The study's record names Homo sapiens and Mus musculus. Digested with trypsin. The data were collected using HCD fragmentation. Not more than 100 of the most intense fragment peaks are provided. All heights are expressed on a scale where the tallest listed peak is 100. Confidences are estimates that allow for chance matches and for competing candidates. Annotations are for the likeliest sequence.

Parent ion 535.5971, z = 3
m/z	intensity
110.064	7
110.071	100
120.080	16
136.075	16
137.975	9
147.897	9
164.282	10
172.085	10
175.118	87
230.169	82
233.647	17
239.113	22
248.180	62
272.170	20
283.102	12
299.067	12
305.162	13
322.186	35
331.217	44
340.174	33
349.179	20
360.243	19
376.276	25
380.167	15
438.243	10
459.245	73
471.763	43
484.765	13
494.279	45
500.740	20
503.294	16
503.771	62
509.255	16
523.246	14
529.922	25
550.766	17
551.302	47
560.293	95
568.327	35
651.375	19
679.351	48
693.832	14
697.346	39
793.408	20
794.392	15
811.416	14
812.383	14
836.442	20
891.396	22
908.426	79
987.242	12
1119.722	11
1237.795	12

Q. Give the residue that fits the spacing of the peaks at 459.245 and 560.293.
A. gap=101.048; residue=threonine (T); residue mass=101.048

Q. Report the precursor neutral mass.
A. 1603.769 Da, from (m/z − 1.00728) × 3.

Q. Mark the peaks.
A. 110.071 is imm. H; 560.293 is y4; 175.118 is y1; 230.169 is tag ion; 908.426 is b6; 459.245 is y3; 679.351 is b4; 551.302 is b3; 494.279 is b2; 331.217 is b1; 697.346 is y5; 322.186 is y2; 340.174 is y5-H2O^2; 529.922 is p-NH3^3; 891.396 is b6-NH3; 239.113 is internal HT; 793.408 is b5; 349.179 is y5^2; 120.080 is imm. F; 136.075 is imm. Y; 523.246 is b7^2; 812.383 is y6; 305.162 is y2-NH3

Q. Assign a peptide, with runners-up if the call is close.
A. [TMT6plex]-TYGQNDHTHFR (prob. 0.99)

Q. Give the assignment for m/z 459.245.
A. m/z: 459.245 | Ion: y3 | Description: the last 3 residues (HFR), charge 1+